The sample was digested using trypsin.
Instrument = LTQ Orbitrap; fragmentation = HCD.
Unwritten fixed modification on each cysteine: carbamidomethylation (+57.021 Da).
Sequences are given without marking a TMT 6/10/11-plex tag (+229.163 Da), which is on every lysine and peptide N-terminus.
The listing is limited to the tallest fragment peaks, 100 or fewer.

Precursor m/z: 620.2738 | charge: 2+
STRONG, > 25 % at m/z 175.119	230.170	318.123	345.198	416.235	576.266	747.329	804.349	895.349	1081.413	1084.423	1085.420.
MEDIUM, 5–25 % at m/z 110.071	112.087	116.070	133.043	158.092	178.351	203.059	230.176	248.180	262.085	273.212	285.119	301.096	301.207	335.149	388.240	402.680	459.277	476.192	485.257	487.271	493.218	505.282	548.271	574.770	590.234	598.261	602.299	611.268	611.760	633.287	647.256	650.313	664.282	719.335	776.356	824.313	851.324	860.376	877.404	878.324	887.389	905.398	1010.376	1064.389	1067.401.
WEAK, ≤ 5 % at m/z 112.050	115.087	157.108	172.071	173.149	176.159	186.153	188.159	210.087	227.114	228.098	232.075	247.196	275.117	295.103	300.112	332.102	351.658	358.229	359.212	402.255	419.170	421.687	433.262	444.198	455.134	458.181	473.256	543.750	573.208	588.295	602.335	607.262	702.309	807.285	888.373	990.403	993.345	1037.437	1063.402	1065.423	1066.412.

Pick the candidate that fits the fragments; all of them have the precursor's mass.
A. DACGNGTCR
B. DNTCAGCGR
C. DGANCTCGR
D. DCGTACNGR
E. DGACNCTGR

The peptide is DACGNGTCR (A). Number of matched b and y ions: 15 for A, 4 for B, 7 for C, 4 for D and 9 for E.

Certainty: 99%
Ions assigned:
895.349	y8
230.170	intact tag
345.198	b1
175.119	y1
416.235	b2
804.349	b6
318.123	y2-17
576.266	b3
747.329	b5
133.043	immonium C(cam)
158.092	y1-17
633.287	b4
388.240	a2
824.313	y7
664.282	y6
548.271	a3
905.398	b7
877.404	a7
719.335	a5
590.234	y5-17
493.218	y4
611.268	precursor-18(2+)
335.149	y2
112.087	immonium R-17
611.760	precursor-17(2+)
887.389	b7-18
262.085	internal TC
878.324	y8-17
647.256	y6-17
776.356	a6
476.192	y4-17
888.373	b7-17
172.071	internal GN
607.262	y5
232.075	internal AC
332.102	internal CGN
419.170	y3-17
1037.437	a8
157.108	y1-18
807.285	y7-17
1065.423	b8